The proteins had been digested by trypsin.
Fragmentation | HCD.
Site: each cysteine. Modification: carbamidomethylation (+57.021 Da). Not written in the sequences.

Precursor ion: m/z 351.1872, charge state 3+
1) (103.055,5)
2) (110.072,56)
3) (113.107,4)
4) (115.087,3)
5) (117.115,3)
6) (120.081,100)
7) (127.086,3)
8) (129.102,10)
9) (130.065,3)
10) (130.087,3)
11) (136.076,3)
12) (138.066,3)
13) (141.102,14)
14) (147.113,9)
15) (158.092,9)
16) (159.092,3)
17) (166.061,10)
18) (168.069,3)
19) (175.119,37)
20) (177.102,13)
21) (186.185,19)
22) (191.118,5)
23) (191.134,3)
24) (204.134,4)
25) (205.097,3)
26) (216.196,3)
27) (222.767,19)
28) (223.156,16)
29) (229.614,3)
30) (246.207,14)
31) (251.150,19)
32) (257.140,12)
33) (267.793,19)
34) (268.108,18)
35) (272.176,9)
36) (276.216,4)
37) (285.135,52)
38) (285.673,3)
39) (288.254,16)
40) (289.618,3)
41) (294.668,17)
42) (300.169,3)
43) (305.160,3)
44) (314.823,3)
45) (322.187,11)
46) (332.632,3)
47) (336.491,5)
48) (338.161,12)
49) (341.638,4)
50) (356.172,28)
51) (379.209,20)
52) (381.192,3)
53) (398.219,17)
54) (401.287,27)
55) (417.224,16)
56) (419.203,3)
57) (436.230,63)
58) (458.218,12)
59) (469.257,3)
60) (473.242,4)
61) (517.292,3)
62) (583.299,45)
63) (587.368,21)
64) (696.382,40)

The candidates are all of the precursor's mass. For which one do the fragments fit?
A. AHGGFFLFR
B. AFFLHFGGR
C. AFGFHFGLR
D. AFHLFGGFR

Answer: D
Match counts for b and y ions: 2 for A, 3 for B, 2 for C and 9 for D.

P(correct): 0.99
Peaks accounted for:
| m/z | ion |
|---|---|
| 175.119 | y1 |
| 322.187 | y2 |
| 379.209 | y3 |
| 436.230 | y4 |
| 583.299 | y5 |
| 696.382 | y6 |
| 417.224 | y7^2 |
| 356.172 | b3 |
| 469.257 | b4 |
| 158.092 | y1-NH3 |
| 305.160 | y2-NH3 |
| 419.203 | y4-NH3 |
| 338.161 | b3-H2O |
| 191.118 | a2 |
| 177.102 | int FG-CO |
| 205.097 | int FG |
| 223.156 | int HL-CO |
| 251.150 | int HL |
| 257.140 | int FH-CO |
| 285.135 | int FH |
| 398.219 | int FHL |
| 110.072 | immonium H |
| 120.081 | immonium F |